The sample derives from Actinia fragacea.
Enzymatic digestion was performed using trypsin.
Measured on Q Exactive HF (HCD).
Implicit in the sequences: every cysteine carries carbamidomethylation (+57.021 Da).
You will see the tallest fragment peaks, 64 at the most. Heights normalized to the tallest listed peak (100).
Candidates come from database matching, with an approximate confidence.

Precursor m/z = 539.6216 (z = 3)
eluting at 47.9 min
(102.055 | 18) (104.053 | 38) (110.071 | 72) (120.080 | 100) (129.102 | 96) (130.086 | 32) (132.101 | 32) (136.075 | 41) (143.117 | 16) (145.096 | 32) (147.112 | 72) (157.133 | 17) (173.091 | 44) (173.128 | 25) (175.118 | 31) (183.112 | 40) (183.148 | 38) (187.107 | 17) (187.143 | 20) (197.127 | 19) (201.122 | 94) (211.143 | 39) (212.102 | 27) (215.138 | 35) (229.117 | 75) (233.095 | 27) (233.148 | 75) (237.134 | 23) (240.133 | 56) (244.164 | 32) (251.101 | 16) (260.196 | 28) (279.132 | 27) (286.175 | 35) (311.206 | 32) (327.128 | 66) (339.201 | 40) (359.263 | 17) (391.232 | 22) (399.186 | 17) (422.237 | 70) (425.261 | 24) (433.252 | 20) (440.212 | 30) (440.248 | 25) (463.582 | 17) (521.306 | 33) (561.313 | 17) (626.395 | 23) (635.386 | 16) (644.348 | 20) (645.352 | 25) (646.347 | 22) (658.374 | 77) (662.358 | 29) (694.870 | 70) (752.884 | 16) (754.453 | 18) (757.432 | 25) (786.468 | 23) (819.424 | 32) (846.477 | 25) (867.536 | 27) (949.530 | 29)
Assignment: IDPNDLYKPSDVLK
Est. probability: 99%
Next best: n/a
Mods: none; Chemical formula: C73H117N17O24; Calculated mass: 1615.8457 Da; Explained intensity: 35%; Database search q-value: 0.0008; Source protein: Elastase-1-like (LOC116297737, A0A6P8I2Y9); Residues: 155-168; Neutral mass: 1615.843 Da; Residues whose order the peaks leave open: I1-D2, D5-L6, P9-D11
Interpreted peaks:
  129.102 y1-H2O
  130.086 y1-NH3
  136.075 immonium Y
  147.112 y1
  201.122 a2
  229.117 b2
  260.196 y2
  327.128 int. DPN
  359.263 y3
  399.186 int. PSDV
  440.212 b4
  463.582 y12+++
  646.347 y11++
  658.374 y6
  694.870 y12++
  786.468 y7
  949.530 y8